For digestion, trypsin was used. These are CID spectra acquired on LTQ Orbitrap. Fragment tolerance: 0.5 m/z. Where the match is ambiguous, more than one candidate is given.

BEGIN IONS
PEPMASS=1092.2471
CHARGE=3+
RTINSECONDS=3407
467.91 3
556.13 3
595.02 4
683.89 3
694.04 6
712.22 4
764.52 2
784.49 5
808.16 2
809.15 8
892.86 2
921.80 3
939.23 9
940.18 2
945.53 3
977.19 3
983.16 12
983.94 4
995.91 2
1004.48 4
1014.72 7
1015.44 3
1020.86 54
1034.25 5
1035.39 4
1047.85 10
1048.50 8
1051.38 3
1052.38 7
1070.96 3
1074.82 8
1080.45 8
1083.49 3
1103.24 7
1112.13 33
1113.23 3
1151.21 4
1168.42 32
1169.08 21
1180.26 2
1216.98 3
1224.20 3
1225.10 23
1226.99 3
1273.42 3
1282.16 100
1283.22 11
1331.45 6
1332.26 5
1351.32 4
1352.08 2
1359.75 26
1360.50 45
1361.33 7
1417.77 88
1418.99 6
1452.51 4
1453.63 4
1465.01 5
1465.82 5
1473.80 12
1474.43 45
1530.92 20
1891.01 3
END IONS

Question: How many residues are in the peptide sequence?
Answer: 29 residues.

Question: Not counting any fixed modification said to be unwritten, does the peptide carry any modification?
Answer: The answer is no.

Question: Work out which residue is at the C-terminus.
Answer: Lysine [K].

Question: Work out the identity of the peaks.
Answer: y12+ = 1452.51, y13++ = 784.49, y17++ = 1004.48, y18++ = 1047.85, y19++ = 1112.13, y20++ = 1168.42, y21++ = 1225.10, y22++ = 1282.16, y24++ = 1360.50, y25++ = 1417.77, y26++ = 1474.43, y26+++ = 983.16, y27++ = 1530.92, y27+++ = 1020.86, b26++ = 1465.01, y24-H2O++ = 1351.32, y12+ isotope = 1453.63

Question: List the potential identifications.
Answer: TLLLDGVNLIQSVELVDGETEERYQLAEK (very high, 99%)

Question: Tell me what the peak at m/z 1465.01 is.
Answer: That peak, m/z 1465.01, is b26++: the first 26 residues (TLLLDGVNLIQSVELVDGETEERYQL), charge 2+.

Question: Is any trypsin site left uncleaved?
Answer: The chain stayed uncut after R23, which makes 1.

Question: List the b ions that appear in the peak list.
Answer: b26.

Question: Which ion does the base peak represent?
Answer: Ion y22++ is the peak at m/z 1282.16: the last 22 residues (NLIQSVELVDGETEERYQLAEK), charge 2+.